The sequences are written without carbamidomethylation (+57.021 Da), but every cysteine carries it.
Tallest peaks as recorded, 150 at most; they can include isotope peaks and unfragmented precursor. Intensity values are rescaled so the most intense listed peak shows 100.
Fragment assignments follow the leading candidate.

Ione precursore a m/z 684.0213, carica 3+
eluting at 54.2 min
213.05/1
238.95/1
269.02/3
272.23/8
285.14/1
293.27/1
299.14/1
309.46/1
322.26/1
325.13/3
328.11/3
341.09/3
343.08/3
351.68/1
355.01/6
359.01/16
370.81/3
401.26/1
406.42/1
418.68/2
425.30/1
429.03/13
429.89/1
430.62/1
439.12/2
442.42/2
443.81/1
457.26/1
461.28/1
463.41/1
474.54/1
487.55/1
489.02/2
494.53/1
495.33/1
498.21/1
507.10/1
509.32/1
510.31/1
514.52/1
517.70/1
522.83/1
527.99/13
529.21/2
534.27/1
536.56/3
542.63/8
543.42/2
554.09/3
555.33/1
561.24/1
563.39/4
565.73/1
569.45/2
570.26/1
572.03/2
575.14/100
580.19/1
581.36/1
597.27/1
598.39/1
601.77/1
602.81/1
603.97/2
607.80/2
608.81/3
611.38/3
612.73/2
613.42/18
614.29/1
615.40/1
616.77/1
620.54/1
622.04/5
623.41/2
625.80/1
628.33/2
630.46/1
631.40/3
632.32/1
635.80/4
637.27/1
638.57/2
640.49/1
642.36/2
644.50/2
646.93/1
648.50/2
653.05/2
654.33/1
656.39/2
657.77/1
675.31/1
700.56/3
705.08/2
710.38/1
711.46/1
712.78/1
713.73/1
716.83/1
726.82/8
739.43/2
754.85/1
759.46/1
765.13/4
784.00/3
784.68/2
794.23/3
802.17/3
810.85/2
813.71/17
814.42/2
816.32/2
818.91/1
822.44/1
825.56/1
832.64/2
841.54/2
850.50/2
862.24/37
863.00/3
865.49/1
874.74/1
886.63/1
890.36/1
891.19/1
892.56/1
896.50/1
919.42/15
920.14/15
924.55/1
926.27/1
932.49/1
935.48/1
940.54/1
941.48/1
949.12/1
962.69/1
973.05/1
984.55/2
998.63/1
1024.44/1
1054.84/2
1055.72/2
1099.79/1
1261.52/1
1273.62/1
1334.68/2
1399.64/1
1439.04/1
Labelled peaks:
575.14,y15^3
862.24,y15^2
613.42,y16^3
813.71,y14^2
919.42,y16^2
527.99,y9^2
542.63,y14^3
272.23,y2
635.80,y11^2
765.13,y13^2
328.11,b3
700.56,y12^2
642.36,y5
705.08,b13^2
Rank 1: VLDPPEETDPAFPKIEPR 0.99
Mods: none
Elemental formula: C93H144N22O30
Precursor mass error: +0.1 ppm
Intensity explained: 48%
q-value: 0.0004
Measured neutral mass: 2049.042 Da
Residues whose order the peaks leave open: V1-L2, T8-D9, P10-P13, K14-E16, P17-R18

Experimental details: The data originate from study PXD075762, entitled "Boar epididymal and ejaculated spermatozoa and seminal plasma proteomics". Sample species: Sus scrofa domesticus. Recorded for this sample: strain: Pietrain; material: ejaculated spermatozoa; health: mature fertile; fraction: gel band 3; extract: SDS extraction, SDS-PAGE in-gel tryptic digest. Proteins were cut into peptides with trypsin. Fragmentation was carried out by CID, with LTQ Orbitrap Velos as the instrument. Fragment m/z values are accurate only to about 0.5.